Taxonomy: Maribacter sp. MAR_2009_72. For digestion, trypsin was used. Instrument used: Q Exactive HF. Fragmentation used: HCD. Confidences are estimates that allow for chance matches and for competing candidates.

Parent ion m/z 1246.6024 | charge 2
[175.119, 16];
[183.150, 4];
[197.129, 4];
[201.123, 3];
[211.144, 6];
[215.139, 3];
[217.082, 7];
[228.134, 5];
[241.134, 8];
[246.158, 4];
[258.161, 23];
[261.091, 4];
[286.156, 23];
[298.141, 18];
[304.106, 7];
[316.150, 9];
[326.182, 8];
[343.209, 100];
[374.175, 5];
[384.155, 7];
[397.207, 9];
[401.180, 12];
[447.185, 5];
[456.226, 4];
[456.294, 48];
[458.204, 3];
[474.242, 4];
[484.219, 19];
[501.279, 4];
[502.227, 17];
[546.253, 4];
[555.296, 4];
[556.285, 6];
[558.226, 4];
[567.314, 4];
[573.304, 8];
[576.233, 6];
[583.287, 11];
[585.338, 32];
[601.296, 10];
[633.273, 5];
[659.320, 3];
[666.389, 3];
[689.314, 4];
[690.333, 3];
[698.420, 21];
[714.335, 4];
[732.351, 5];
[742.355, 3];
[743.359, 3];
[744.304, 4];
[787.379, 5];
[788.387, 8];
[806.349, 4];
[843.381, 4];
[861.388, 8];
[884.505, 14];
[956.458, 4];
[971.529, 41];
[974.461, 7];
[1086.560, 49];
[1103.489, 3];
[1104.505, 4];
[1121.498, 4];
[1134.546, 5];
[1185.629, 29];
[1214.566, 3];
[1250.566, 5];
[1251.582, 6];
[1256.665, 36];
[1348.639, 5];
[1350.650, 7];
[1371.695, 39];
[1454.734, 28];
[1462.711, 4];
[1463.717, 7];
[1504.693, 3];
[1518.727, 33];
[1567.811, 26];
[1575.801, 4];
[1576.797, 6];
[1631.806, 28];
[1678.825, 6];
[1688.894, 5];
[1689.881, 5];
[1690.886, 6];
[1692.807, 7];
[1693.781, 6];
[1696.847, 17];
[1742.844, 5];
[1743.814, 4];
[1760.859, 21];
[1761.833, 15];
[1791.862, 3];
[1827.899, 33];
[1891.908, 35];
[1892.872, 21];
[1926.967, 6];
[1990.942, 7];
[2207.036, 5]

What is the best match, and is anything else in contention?
WVDTVMELM(ox)DAVDSWIELPAR, probable

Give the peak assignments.
y1: 175.119
internal LP-28: 183.150
internal TV: 201.123
internal LP: 211.144
internal DT: 217.082
y2: 246.158
a2: 258.161
internal ME: 261.091
b2: 286.156
internal VDT-18: 298.141
internal VDT: 316.150
y3-17: 326.182
y3: 343.209
internal MEL: 374.175
b3: 401.180
y4: 456.294
b4-18: 484.219
b4: 502.227
y5-18: 567.314
a5: 573.304
b5-18: 583.287
y5: 585.338
b5: 601.296
y6: 698.420
b6-18: 714.335
b6: 732.351
b7-18: 843.381
b7: 861.388
y7: 884.505
b8-18: 956.458
y8: 971.529
b8: 974.461
y9: 1086.560
b9-18: 1103.489
b9: 1121.498
y10: 1185.629
y11: 1256.665
y12: 1371.695
y13-64: 1454.734
y13: 1518.727
y14-64: 1567.811
y14: 1631.806
y15-64: 1696.847
y15-18: 1742.844
y15-17: 1743.814
y15: 1760.859
y16-64: 1827.899
y16: 1891.908
y17-64: 1926.967
y17: 1990.942
y19: 2207.036

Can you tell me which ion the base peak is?
The ion y3 accounts for m/z 343.209: the last 3 residues (PAR), charge 1+.

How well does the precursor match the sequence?
The calculated m/z equals 1246.5954; accordingly, the error equals +5.6 ppm.

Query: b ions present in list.
b2, b3, b4, b5, b6, b7, b8 and b9.